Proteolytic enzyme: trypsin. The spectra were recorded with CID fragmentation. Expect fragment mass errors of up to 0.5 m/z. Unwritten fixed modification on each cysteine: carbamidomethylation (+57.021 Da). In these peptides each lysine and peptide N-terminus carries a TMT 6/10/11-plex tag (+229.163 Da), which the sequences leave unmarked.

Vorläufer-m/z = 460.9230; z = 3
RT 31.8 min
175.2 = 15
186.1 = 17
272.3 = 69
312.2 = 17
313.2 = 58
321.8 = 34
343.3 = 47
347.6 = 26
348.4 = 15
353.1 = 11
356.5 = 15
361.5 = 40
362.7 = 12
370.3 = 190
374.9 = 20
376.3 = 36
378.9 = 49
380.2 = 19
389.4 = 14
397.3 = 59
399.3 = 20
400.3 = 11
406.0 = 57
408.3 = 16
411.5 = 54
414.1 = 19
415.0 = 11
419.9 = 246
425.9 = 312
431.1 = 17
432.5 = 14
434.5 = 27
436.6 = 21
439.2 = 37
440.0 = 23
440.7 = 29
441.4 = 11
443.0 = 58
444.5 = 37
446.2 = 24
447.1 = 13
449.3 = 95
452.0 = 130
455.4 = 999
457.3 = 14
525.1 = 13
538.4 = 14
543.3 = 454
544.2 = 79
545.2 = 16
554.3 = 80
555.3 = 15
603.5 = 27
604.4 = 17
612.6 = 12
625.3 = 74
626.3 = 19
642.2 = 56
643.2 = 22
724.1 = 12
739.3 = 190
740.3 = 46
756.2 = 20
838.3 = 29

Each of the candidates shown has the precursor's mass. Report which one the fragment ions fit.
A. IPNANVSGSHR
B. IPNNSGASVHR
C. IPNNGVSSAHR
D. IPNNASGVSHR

Answer: A, IPNANVSGSHR. b and y ion matches: 17 for A, 9 for B, 7 for C and 12 for D.

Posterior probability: 0.99
Peak assignments: 543.3 [y_5], 419.9 [b_6++], 370.3 [b_5++], 739.3 [b_5], 554.3 [b_3], 544.2 [y_5 iso1], 625.3 [b_4], 272.3 [y_5++], 642.2 [y_6], 378.9 [y_7++], 343.3 [b_1], 740.3 [b_5 iso1], 439.2 [y_4-NH3], 321.8 [y_6++], 838.3 [b_6], 643.2 [y_6 iso1], 399.3 [y_3], 626.3 [b_4 iso1], 555.3 [b_3 iso1]